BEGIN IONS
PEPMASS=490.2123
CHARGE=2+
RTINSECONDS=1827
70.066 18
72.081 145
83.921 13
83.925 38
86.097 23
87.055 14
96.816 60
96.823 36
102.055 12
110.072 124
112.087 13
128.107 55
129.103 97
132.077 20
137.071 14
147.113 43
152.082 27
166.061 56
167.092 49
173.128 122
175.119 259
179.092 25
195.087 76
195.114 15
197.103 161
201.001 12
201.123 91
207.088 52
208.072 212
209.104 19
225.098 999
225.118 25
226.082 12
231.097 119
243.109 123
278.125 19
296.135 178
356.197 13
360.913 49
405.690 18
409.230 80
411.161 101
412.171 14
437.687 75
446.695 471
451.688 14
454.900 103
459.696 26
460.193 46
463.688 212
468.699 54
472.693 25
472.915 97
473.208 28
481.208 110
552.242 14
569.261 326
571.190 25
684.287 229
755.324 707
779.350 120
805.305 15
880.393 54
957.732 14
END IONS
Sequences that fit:
- SHADC[Carbamidomethyl]PHR 0.99
Modifications: carbamidomethylation on C5 | Molecular formula: C38H58N16O13S | Monoisotopic mass: 978.4090 Da | Precursor mass error: +1.1 ppm | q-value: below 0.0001 | Order taken from the database: P6-H7
Explained peaks:
* 70.066 = immonium P
* 110.072 = immonium H
* 112.087 = immonium R-17
* 175.119 = y1
* 197.103 = a2
* 207.088 = b2-18
* 209.104 = int. HA
* 225.098 = b2
* 278.125 = b3-18
* 296.135 = b3
* 409.230 = y3
* 411.161 = b4
* 437.687 = y7-18^2
* 446.695 = y7^2
* 481.208 = precursor-18^2
* 569.261 = y4
* 571.190 = b5
* 684.287 = y5
* 755.324 = y6
* 805.305 = b7

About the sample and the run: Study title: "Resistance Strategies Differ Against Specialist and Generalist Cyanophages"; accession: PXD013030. Peptides were produced with trypsin as the protease. Tandem mass spectra were obtained on Q Exactive by means of HCD fragmentation.